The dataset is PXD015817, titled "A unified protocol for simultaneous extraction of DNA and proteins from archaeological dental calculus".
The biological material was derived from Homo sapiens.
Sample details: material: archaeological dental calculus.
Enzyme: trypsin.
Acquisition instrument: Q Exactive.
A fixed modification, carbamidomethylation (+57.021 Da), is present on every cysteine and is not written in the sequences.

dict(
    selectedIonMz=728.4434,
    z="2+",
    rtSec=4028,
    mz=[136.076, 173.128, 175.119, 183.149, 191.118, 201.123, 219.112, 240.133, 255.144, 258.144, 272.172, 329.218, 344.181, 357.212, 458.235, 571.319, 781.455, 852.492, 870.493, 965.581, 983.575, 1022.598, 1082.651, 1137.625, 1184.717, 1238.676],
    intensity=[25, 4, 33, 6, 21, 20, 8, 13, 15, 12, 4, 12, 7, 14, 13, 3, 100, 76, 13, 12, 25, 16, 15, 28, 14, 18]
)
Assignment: VTGVVLFRQLAPR - 90%
Modified residues: none | Formula: C67H114N20O16 | Calculated monoisotopic mass: 1454.8722 Da | Protein match: Extracellular superoxide dismutase [Cu-Zn] (SOD3, P08294) | Location: 78-90 | Order not shown by the fragments: V1-T2, V5-A11
Annotated peaks: {"175.119": "y1", "272.172": "y2", "201.123": "b2", "258.144": "b3", "357.212": "b4", "1184.717": "b11", "255.144": "y2-NH3", "870.493": "y7-NH3", "1082.651": "y9-NH3", "240.133": "b3-H2O", "983.575": "b9-NH3", "173.128": "a2", "329.218": "a4"}